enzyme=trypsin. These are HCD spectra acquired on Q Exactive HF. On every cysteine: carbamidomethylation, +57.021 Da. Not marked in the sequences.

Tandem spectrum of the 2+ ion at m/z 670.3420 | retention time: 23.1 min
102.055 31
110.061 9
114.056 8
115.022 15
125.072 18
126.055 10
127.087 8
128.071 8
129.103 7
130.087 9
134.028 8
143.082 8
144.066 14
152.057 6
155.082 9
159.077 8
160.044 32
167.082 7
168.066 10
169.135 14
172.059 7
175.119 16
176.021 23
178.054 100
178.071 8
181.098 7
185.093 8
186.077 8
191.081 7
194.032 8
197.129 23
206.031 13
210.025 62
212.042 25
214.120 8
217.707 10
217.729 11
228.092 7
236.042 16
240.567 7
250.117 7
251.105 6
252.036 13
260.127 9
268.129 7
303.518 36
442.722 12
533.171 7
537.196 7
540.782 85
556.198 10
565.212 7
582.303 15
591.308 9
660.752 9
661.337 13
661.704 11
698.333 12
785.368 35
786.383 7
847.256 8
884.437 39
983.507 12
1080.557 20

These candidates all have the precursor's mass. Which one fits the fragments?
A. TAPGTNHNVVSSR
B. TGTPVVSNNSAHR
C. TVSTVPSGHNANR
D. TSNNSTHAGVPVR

Candidate B: TGTPVVSNNSAHR. Ion matches (b and y): 1 for A, 11 for B, 1 for C and 1 for D.

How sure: 0.99
Labelled peaks: 175.12 (y1), 698.33 (y6), 785.37 (y7), 884.44 (y8), 442.72 (y8(2+)), 983.51 (y9), 1080.56 (y10), 540.78 (y10(2+)), 591.31 (y11(2+)), 159.08 (b2), 260.13 (b3), 582.30 (y11-H2O(2+)), 661.34 (parent-H2O(2+))